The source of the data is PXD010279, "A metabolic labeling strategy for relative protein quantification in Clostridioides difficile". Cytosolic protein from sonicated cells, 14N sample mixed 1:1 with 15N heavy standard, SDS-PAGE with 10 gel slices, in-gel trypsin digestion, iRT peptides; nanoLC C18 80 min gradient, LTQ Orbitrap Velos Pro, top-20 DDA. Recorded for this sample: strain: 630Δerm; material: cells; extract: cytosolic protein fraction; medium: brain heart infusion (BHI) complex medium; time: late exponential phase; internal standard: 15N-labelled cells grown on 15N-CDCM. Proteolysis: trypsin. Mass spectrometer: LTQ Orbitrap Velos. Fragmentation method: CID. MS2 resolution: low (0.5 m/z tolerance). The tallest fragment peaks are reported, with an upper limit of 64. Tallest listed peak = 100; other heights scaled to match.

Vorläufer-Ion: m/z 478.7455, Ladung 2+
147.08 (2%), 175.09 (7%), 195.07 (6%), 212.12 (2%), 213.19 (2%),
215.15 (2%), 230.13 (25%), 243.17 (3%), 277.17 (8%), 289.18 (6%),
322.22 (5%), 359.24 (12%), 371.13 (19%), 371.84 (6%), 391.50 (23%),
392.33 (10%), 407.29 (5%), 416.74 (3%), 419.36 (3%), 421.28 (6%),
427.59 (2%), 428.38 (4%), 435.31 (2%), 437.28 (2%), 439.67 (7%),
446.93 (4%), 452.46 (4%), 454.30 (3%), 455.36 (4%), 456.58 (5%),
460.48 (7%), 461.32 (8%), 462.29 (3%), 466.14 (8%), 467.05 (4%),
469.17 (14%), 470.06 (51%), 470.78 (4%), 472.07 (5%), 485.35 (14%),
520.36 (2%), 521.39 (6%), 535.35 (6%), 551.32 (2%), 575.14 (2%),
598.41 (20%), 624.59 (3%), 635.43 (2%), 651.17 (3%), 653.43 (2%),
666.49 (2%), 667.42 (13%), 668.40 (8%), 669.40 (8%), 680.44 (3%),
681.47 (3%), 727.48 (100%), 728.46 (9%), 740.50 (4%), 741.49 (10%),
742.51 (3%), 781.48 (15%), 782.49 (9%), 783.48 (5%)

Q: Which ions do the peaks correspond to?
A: y2 322.22; y3 485.35; y4 598.41; y5 727.48; b2 230.13; b3 359.24; b5 635.43; b6 782.49; b2-H2O 212.12; b4-H2O 454.30; b4-NH3 455.36; precursor-H2O++ 470.06; y5 iso1 728.46; b6 iso1 783.48

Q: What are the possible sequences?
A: TQEIYFR
Posterior probability: 0.99
Alternative assignments: none

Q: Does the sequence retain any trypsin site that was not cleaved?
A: Missed sites: 0.

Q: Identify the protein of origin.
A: Diaminopimelate decarboxylase (lysA, Q188C1), residues 148 to 154.